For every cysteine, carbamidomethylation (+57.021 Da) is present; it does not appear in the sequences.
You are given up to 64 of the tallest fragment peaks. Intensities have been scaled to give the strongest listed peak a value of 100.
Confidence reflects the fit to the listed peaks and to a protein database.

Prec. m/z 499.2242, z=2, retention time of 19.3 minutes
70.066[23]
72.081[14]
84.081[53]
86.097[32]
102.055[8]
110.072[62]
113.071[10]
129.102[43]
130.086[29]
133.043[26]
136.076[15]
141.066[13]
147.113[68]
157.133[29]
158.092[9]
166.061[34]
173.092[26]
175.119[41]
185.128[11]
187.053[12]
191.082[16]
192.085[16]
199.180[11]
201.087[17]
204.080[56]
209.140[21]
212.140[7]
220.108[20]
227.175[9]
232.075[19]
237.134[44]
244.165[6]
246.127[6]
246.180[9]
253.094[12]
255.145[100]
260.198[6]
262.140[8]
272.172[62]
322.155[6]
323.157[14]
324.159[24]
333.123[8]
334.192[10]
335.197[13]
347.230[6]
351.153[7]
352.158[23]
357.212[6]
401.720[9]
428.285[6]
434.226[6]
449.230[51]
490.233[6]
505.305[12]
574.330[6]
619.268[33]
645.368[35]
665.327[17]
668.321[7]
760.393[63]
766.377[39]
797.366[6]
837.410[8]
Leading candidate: CATCGTSLK
Confidence: 0.99
Not ruled out: n/a
Modifications: only the fixed ones
Calculated monoisotopic mass: 996.4369 Da
Matched intensity: 31%
Backbone bonds with an ion: 7 of 8
Protein match: PDZ and LIM domain protein Zasp (Zasp52, A1ZA47)
Residues: 308-316
Precursor neutral mass: 996.434 Da
Interpreted peaks: y1 (147.113), a2 (204.080), immonium K-NH3 (84.081), y1-H2O (129.102), y7 (766.377), immonium L/I (86.097), y1-NH3 (130.086), a1 (133.043), y6-H2O++ (324.159), b2 (232.075), y6 (665.327), y5 (505.305), y8 (837.410), b3 (333.123), y2 (260.198), y3 (347.230)

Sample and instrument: The material is from Drosophila melanogaster. Conditions of this sample: material: flight muscle. The protease used was trypsin. MS/MS on Q Exactive HF, fragmentation by HCD.